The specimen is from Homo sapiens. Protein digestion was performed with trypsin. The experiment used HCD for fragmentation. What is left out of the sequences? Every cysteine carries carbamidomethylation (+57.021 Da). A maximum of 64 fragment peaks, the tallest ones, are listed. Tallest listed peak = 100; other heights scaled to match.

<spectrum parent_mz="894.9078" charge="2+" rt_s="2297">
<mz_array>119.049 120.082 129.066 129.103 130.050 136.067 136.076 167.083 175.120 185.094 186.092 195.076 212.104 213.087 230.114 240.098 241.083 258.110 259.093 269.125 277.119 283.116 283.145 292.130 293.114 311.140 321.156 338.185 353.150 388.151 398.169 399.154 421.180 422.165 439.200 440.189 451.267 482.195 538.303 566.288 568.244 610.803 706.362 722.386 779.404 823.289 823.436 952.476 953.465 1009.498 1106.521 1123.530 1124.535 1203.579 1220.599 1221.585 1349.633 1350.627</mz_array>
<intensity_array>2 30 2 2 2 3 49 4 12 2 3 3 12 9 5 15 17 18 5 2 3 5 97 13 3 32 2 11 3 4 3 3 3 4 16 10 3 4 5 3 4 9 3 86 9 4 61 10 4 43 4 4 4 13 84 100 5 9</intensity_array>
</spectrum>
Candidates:
- FYQEPN[Deamidated]GETPSSLYR (80%)
- FYQEPNGETPSSLYR selected as M+1 (10%)
- FYQ[Deamidated]EPNGETPSSLYR (5%)
Observed mass: 1787.801 Da
Fragment annotation (best match): 1221.585 is y11+, 283.145 is a2+, 722.386 is y6+, 823.436 is y7+, 136.076 is Imm-Y, 1009.498 is y9+, 311.140 is b2+, 120.082 is Imm-F, 258.110 is int(QE), 439.200 is b3+, 240.098 is int(QE-H2O), 292.130 is int(YQ), 1203.579 is y11-H2O+, 175.120 is y1+, 338.185 is y2+, 952.476 is y8+, 213.087 is int(PN[Deamidated]), 1350.627 is y12+, 538.303 is y4+, 230.114 is int(QE-CO), 1124.535 is y10+, 167.083 is int(PS-H2O), 1106.521 is y10-H2O+, 568.244 is b4+, 399.154 is int(EPN[Deamidated]G), 451.267 is y3+, 321.156 is y2-NH3+, 185.094 is int(PS)